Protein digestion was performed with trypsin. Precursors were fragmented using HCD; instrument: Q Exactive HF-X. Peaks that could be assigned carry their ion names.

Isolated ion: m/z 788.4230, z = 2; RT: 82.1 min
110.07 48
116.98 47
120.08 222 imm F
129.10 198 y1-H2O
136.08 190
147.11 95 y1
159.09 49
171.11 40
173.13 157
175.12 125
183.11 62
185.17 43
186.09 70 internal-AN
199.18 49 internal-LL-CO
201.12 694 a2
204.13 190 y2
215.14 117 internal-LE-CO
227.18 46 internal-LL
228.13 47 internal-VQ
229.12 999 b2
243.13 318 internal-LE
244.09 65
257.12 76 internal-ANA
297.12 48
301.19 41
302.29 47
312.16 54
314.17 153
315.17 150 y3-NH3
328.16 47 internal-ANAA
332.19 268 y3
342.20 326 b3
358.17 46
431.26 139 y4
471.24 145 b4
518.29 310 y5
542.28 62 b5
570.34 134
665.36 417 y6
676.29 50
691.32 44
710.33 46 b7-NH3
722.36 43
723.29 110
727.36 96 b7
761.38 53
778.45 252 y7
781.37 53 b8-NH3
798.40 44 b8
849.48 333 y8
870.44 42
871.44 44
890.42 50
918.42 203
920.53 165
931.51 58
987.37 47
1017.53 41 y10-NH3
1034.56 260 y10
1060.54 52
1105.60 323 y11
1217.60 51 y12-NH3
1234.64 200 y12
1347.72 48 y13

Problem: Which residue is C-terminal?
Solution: Lysine, written K.

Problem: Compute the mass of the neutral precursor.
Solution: By the relation M = (m/z − 1.00728) × 2, M is 1574.831 Da.

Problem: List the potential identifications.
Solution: DLLEANAAIFSVQGK 99%

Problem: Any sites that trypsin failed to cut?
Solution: Missed sites: 0.

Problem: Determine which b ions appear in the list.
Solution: b2, b3, b4, b5, b7 and b8.

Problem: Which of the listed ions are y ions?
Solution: y1, y2, y3, y4, y5, y6, y7, y8, y10, y11, y12 and y13.